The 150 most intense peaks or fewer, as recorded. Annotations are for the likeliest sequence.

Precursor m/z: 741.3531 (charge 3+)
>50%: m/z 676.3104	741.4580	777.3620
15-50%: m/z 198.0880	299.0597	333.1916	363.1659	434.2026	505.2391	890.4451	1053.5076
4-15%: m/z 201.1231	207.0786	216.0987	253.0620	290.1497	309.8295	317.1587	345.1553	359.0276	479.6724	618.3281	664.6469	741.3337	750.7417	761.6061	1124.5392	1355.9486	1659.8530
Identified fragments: [(198.0880, "b2-18"), (201.1231, "int. IS"), (216.0987, "b2"), (290.1497, "int. FAA"), (333.1916, "y2"), (345.1553, "b3-18"), (363.1659, "b3"), (434.2026, "b4"), (505.2391, "b5"), (618.3281, "b6"), (676.3104, "y5"), (777.3620, "y6"), (890.4451, "y7"), (1053.5076, "y8"), (1124.5392, "y9")]
What it could be:
1. [Carbamyl]-ATFAAISETYAYLTPDMWK (90%)
Modified residues: carbamylation on the N-terminus; Chemical formula: C103H148N22O31S; Intensity explained: 68%; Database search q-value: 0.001; Protein's organism: Nematostella vectensis

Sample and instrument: Biological source: Nematostella vectensis. Proteins were subjected to digestion with trypsin. Instrument used: Q Exactive. Multiply charged fragments may be listed at their singly charged m/z, since the data were charge-deconvoluted.